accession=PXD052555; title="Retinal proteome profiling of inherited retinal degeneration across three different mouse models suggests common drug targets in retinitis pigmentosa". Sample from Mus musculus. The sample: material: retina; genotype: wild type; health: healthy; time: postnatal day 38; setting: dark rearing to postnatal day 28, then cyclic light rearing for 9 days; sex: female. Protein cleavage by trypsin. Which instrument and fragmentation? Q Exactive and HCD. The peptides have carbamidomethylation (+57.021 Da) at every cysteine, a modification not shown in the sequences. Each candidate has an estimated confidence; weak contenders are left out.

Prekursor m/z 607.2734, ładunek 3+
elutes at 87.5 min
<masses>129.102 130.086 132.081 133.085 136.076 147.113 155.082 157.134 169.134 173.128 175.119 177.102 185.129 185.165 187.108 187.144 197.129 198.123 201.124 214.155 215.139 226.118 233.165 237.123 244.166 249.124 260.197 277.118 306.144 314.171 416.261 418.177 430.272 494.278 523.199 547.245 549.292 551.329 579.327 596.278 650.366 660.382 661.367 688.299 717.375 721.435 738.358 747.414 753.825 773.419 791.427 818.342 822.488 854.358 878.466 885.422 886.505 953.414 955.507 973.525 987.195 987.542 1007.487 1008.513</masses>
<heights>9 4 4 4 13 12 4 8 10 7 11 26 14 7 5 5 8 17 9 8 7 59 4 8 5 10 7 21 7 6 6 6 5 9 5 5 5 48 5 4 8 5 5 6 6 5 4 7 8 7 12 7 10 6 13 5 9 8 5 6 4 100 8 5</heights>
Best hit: LAEMPADSGYPAYLGAR plus a potassium ion in place of a proton (+37.956 Da), site not determined [40%] / something unlisted [60%]
Interpreted peaks: immonium Y 136.076, a2 157.134, y1 175.119, b2 185.129, b3 314.171, y4 416.261, y5 579.327, y6 650.366, y13^2+ 688.299, y7 747.414, y14^2+ 753.825, y15^2+ 818.342